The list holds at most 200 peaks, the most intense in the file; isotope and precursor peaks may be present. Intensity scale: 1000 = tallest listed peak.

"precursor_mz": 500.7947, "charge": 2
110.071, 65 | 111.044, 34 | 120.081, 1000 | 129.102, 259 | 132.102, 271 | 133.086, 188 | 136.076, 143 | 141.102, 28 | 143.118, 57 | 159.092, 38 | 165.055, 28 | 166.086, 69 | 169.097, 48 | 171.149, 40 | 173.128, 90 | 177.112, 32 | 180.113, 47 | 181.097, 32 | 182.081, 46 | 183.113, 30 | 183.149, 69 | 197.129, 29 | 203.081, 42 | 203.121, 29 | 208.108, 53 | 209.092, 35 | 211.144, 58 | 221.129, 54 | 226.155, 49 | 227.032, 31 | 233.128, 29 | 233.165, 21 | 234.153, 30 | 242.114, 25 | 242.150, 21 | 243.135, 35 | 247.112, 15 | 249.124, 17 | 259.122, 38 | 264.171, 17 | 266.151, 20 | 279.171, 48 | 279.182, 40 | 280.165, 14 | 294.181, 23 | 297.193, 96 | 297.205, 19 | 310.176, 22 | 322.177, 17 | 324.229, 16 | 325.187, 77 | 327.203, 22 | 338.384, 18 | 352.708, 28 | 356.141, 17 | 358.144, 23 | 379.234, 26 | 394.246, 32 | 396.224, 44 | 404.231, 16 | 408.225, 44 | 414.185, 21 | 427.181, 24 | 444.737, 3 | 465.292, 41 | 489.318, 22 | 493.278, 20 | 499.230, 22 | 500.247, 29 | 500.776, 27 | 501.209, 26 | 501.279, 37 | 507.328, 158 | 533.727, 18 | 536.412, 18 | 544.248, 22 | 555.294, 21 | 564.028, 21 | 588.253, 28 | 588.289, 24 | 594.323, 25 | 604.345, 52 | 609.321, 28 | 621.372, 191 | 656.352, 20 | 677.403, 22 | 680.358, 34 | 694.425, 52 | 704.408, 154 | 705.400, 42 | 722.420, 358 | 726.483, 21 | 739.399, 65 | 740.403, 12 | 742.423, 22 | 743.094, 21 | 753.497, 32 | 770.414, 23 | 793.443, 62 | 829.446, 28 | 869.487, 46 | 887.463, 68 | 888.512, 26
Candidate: KPAPLNTFL
Certainty: 99%
Other candidates: n/a
Modifications: none; Elemental formula: C48H77N11O12; Intensity explained: 51%; Backbone bonds with an ion: 7 of 8; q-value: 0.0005; Protein: Zinc finger protein 318 (ZNF318, Q5VUA4); Location: 1369-1377; Species: Homo sapiens; Measured neutral mass: 999.575 Da; Order not shown by the fragments: K1-P2
Identified fragments:
| m/z | ion |
|---|---|
| 132.102 | y1 |
| 279.171 | y2 |
| 226.155 | b2 |
| 297.193 | b3 |
| 394.246 | b4 |
| 507.328 | b5 |
| 621.372 | b6 |
| 722.420 | b7 |
| 869.487 | b8 |
| 279.182 | b3-H2O |
| 280.165 | b3-NH3 |
| 489.318 | b5-H2O |
| 604.345 | b6-NH3 |
| 705.400 | b7-NH3 |
| 352.708 | b7-H2O++ |
| 694.425 | a7 |
| 141.102 | internal PA-CO |
| 169.097 | internal PA |
| 183.149 | internal PL-CO |
| 211.144 | internal PL |
| 221.129 | internal TF-CO |
| 249.124 | internal TF |
| 266.151 | internal PAP |
| 325.187 | internal PLN |
| 379.234 | internal PAPL |
| 396.224 | internal APLN |
| 493.278 | internal PAPLN |
| 594.323 | internal PAPLNT |
| 120.081 | Imm-F |

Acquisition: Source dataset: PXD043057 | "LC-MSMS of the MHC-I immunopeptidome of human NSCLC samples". organism=Homo sapiens. Experimental condition: material: lung tumor tissue; clinical group: non-small cell lung carcinoma; extract: MHC class I immunoprecipitation (W6/32), eluted peptides. A protease was not used on the sample before the peptides were measured. MS instrument: orbitrap.